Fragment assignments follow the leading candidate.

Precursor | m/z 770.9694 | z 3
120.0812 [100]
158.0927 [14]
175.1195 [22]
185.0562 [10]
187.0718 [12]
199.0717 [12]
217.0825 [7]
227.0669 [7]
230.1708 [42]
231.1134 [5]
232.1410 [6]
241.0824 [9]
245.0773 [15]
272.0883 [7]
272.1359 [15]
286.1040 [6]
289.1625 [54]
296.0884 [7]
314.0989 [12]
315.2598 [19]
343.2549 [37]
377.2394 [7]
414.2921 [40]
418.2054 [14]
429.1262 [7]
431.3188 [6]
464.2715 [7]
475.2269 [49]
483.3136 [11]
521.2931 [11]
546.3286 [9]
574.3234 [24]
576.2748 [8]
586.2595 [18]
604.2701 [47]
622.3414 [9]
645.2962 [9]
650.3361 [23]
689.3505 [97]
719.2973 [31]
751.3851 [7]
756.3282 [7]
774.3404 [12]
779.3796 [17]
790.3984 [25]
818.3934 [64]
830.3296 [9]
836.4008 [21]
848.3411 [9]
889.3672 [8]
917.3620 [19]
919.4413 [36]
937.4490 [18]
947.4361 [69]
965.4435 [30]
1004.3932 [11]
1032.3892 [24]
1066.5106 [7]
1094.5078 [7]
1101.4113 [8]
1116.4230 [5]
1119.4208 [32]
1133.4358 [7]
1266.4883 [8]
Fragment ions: 175.12 is y1, 232.14 is y2, 289.16 is y3, 418.21 is y4, 475.23 is y5, 604.27 is y6, 719.30 is y7, 848.34 is y8, 343.25 is b1, 414.29 is b2, 574.32 is b3, 689.35 is b4, 818.39 is b5, 947.44 is b6, 1094.51 is b7, 158.09 is y1-NH3, 272.14 is y3-NH3, 586.26 is y6-H2O, 830.33 is y8-H2O, 917.36 is y9-H3PO4, 1032.39 is y10-H3PO4, 1119.42 is y11-H3PO4, 1266.49 is y12-H3PO4, 315.26 is a1, 546.33 is a3, 790.40 is a5, 919.44 is a6, 1066.51 is a7, 187.07 is internal-EG, 217.08 is internal-DE-CO, 227.07 is internal-DE-H2O, 245.08 is internal-DE, 120.08 is imm. F, 230.17 is whole tag
Top candidate: [TMT6plex]-IAC[Carbamidomethyl]DEEFSDS[Phospho]EDEGEGGR
Estimated confidence: near certain
Formula: C86[13C]4H137N23[15N]O43PS
Error: +1.3 ppm
Intensity explained: 76%
Protein match: Histone deacetylase 2 (Hdac2, P70288)
Stretches of unproven order: S8-S10

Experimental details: Derived from Mus musculus. Sample details: strain: C57BL/6J; material: pancreatic islets.